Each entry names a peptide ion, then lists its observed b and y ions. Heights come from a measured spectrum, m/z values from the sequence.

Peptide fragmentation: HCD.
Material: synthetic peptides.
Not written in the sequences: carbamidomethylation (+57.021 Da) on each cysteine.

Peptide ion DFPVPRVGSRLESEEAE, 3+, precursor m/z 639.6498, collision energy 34
| 148.060 | 48 | [y1]
| 219.098 | 16 | [y2]
| 263.103 | 9 | [b2]
| 360.155 | 2 | [b3]
| 556.304 | 2 | [b10(2+)]
| 677.367 | 1 | [b12(2+)]
| 729.863 | 20 | [y13(2+)]
| 779.397 | 7 | [y14(2+)]
| 785.405 | 5 | [b14(2+)]
| 827.923 | 100 | [y15(2+)]
| 849.926 | 21 | [b15(2+)]
| 885.444 | 7 | [b16(2+)]

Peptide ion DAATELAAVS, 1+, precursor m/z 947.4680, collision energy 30
| 187.071 | 28 | [b2]
| 258.108 | 52 | [b3]
| 359.156 | 36 | [b4]
| 488.199 | 36 | [b5]
| 601.283 | 87 | [b6]
| 672.320 | 100 | [b7]
| 743.357 | 75 | [b8]

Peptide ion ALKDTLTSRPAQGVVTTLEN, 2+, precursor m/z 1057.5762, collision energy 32
| 133.061 | 16 | [y1]
| 185.128 | 18 | [b2]
| 262.103 | 30 | [y2]
| 313.223 | 8 | [b3]
| 375.187 | 23 | [y3]
| 428.250 | 55 | [b4]
| 476.235 | 13 | [y4]
| 529.298 | 29 | [b5]
| 577.283 | 15 | [y5]
| 641.859 | 8 | [b12(2+)]
| 642.382 | 29 | [b6]
| 670.370 | 51 | [b13(2+)]
| 676.351 | 8 | [y6]
| 719.904 | 100 | [b14(2+)]
| 743.430 | 15 | [b7]
| 769.438 | 95 | [b15(2+)]
| 819.962 | 26 | [b16(2+)]
| 830.462 | 7 | [b8]
| 843.955 | 8 | [y16(2+)]
| 870.486 | 29 | [b17(2+)]
| 927.028 | 19 | [b18(2+)]
| 965.516 | 5 | [y18(2+)]
| 986.563 | 68 | [b9]
| 991.549 | 29 | [b19(2+)]
| 1083.616 | 4 | [b10]
| 1154.653 | 17 | [b11]
| 1282.711 | 31 | [b12]
| 1284.691 | 7 | [y12]
| 1339.733 | 16 | [b13]
| 1371.723 | 21 | [y13]
| 1438.801 | 50 | [b14]
| 1472.770 | 30 | [y14]
| 1537.870 | 55 | [b15]
| 1585.854 | 8 | [y15]
| 1638.917 | 15 | [b16]
| 1686.902 | 10 | [y16]
| 1801.929 | 16 | [y17]
| 1853.049 | 6 | [b18]

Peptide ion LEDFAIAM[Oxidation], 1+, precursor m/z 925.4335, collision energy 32
| 166.053 | 67 | [y1]
| 237.090 | 97 | [y2]
| 243.134 | 32 | [b2]
| 350.174 | 32 | [y3]
| 358.161 | 100 | [b3]
| 421.212 | 13 | [y4]
| 505.229 | 26 | [b4]
| 568.280 | 4 | [y5]
| 576.266 | 98 | [b5]
| 689.350 | 14 | [b6]
| 760.388 | 2 | [b7]